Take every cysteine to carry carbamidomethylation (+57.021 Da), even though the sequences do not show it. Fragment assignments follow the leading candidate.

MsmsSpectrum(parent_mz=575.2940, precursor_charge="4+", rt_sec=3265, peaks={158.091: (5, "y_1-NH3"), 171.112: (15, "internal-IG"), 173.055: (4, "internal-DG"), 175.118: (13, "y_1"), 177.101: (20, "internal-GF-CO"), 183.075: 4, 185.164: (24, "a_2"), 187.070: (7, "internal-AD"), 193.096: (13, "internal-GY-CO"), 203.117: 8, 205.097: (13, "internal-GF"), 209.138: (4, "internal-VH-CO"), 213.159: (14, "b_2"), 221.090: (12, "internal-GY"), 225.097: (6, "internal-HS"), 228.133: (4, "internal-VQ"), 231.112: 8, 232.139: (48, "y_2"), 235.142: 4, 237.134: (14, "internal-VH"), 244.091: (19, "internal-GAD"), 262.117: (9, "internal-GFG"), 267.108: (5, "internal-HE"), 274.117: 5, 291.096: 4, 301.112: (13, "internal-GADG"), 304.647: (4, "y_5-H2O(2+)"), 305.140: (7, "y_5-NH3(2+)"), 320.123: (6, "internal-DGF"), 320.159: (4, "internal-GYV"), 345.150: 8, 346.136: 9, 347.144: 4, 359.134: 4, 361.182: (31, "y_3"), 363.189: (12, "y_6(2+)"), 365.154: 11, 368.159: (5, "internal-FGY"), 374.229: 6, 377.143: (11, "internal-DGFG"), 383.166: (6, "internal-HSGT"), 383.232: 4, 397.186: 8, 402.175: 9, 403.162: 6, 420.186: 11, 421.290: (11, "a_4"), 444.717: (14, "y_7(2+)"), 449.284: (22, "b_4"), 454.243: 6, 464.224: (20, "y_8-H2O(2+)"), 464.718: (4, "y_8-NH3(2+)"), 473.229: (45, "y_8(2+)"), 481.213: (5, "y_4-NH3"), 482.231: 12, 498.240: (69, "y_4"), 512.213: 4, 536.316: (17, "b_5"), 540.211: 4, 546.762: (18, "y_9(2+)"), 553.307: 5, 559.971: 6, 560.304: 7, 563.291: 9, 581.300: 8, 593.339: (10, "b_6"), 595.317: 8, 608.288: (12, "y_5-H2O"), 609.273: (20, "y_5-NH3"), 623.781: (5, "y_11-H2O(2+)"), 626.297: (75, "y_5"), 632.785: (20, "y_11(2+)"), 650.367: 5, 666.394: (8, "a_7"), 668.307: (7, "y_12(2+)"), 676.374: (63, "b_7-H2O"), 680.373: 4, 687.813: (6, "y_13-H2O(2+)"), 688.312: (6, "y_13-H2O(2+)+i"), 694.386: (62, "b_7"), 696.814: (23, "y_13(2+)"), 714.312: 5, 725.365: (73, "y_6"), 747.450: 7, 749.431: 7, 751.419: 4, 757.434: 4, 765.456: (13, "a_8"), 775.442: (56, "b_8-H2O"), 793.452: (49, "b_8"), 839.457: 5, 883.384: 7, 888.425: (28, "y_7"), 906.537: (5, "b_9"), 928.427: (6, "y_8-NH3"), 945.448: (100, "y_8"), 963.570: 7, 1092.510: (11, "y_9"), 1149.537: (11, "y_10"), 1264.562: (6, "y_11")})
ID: VIVHSGTVIGADGFGYVQHEGR
Probability correct: 99%
Modified residues: none
Calculated mass: 2297.1553 Da
Precursor mass error: -3.6 ppm
Intensity explained: 84%
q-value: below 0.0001
Species: Nitrospira moscoviensis
Observed mass: 2297.147 Da

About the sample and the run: Organism of origin: Nitrospira moscoviensis. Deep discovery proteomics of the nitrite-oxidizing bacterium Nitrospira moscoviensis grown on nitrite in a membrane bioreactor, to confirm expression of a genome-scale metabolic model. A soluble/whole-cell protein digest was split into 8 high pH reversed-phase fractions, and a membrane protein fraction was digested with five protease schemes; each was injected in duplicate. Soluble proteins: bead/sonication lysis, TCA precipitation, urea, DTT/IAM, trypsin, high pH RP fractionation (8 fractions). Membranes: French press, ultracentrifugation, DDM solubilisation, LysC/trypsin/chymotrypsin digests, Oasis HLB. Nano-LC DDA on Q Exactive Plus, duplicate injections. Recorded for this sample: run type: fraction series; strain: M-1; genome: NZ_CP011801.1; material: cells; medium: NOB mineral salts medium with nitrite; setting: membrane bioreactor, steady state; extract: soluble protein fraction, high pH reversed-phase fractionated; fraction: high pH fraction 6. Proteolysis was carried out with trypsin.